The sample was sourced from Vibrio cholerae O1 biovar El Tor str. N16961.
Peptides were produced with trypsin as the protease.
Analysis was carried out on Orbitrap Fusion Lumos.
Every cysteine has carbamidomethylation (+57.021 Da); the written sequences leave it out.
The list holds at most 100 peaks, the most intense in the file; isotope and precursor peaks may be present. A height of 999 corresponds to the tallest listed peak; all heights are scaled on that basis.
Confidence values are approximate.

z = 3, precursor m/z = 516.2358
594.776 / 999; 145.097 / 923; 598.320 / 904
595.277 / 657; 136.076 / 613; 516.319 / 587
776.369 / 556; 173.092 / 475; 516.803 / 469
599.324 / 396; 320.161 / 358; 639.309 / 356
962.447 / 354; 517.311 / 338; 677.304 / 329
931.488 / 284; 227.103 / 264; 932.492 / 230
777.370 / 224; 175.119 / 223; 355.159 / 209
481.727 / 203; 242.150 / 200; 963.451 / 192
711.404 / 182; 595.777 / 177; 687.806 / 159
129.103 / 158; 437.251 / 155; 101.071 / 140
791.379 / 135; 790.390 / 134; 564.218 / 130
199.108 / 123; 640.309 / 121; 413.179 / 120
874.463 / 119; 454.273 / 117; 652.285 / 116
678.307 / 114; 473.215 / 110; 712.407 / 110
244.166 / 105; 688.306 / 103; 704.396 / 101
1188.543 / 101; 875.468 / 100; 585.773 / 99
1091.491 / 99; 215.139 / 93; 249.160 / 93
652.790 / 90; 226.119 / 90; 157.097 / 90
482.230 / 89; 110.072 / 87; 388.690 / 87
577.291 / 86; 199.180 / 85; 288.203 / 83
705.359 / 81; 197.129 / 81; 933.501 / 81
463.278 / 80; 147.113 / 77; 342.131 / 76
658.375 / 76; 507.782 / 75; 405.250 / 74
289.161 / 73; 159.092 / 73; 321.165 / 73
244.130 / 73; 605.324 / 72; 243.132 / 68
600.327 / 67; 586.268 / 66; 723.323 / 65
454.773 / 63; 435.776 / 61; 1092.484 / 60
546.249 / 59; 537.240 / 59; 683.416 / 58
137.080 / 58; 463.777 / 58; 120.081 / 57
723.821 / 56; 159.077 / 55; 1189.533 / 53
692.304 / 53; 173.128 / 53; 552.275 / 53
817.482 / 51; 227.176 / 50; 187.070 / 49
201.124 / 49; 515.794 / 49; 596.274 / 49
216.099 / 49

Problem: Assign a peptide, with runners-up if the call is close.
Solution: TAADPEWHSDYVR, almost certain

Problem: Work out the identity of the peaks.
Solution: 110.072 imm. H, 136.076 imm. Y, 137.080 imm. Y 13C, 145.097 a2, 159.077 int(AD-28), 159.092 imm. W, 173.092 b2, 175.119 y1, 187.070 int(AD), 199.108 int(PE-28), 226.119 b3-18, 227.103 int(PE), 244.130 b3, 320.161 y5^2, 342.131 int(DPE), 355.159 int(AADP), 388.690 y6^2, 413.179 int(PEW), 437.251 y3, 473.215 y7-17^2, 481.727 y7^2, 482.230 y7^2 13C, 537.240 y8-18^2, 546.249 y8^2, 552.275 y4, 585.773 y9-18^2, 594.776 y9^2, 595.277 y9^2 13C, 595.777 y9^2 13C2, 596.274 y9^2 13C3, 639.309 y5, 640.309 y5 13C, 652.285 y10^2, 652.790 y10^2 13C, 687.806 y11^2, 688.306 y11^2 13C, 723.323 y12^2, 723.821 y12^2 13C, 776.369 y6, 777.370 y6 13C, 962.447 y7, 963.451 y7 13C, 1091.491 y8, 1188.543 y9

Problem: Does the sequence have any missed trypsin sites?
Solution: None present.

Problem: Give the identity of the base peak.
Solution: m/z 594.776 = y9^2; the last 9 residues (PEWHSDYVR), charge 2+.

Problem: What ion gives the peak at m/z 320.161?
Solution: Assignment for m/z 320.161: y5^2, i.e. the last 5 residues (SDYVR), charge 2+.